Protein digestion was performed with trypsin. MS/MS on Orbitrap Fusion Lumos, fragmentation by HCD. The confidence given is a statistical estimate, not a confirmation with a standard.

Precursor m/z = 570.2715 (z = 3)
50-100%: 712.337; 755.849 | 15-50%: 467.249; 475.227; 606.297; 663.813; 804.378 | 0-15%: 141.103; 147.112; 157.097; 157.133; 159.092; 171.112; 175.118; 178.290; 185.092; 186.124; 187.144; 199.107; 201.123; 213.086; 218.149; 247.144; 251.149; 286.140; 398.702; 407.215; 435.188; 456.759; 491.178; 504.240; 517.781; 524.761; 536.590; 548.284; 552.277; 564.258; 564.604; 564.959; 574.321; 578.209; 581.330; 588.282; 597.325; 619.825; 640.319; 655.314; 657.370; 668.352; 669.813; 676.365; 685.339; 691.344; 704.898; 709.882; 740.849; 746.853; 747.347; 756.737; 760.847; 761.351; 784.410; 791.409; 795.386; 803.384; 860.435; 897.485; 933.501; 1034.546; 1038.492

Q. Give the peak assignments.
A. 175.118 = y1, 933.501 = y6, 467.249 = y6²⁺, 524.761 = y7²⁺, 606.297 = y8²⁺, 663.813 = y9²⁺, 712.337 = y10²⁺, 475.227 = y10³⁺, 755.849 = y11²⁺, 504.240 = y11³⁺, 804.378 = y12²⁺, 536.590 = y12³⁺, 199.107 = b2, 286.140 = b3, 640.319 = y4-NH3, 803.384 = y5-NH3, 746.853 = y11-H2O²⁺, 747.347 = y11-NH3²⁺, 795.386 = y12-H2O²⁺, 171.112 = a2, 564.258 = precursor-H2O³⁺, 564.604 = precursor-NH3³⁺, 157.097 = int PS-CO, 185.092 = int PS, 213.086 = int PD, 491.178 = int PDYD

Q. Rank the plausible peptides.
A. TPSPDYDLYYYRR (secure, 99%)
Further peaks fit a co-eluting peptide: KYAAELHLVHWNTK, charge 3, m/z 570.64; its peaks: 147.112 = y1, 548.284 = y4, 676.365 = b6, 685.339 = y5, 784.410 = y6, 1034.546 = y8